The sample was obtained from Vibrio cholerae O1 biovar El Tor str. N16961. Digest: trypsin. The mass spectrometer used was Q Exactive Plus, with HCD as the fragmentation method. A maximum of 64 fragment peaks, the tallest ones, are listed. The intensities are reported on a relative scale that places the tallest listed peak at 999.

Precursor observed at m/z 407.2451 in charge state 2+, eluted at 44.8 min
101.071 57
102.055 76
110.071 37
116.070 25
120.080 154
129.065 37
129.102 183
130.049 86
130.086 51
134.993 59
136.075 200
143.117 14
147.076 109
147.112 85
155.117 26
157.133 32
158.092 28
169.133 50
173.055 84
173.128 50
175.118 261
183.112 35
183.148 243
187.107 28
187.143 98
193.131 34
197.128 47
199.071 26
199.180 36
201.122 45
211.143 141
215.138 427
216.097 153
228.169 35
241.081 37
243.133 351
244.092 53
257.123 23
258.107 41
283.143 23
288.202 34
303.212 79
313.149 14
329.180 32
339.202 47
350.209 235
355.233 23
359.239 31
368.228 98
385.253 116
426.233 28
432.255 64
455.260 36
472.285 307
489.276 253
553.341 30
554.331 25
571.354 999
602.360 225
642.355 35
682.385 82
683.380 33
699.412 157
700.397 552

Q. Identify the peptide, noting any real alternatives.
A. IEVSPLR (prob. 99%)

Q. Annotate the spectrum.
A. 102.055 is imm E | 158.092 is y1-NH3 | 175.118 is y1 | 183.148 is int PL-CO | 187.107 is int VS | 211.143 is int PL | 215.138 is a2 | 243.133 is b2 | 288.202 is y2 | 368.228 is y3-NH3 | 385.253 is y3 | 455.260 is y4-NH3 | 472.285 is y4 | 553.341 is y5-H2O | 554.331 is y5-NH3 | 571.354 is y5 | 682.385 is y6-H2O | 700.397 is y6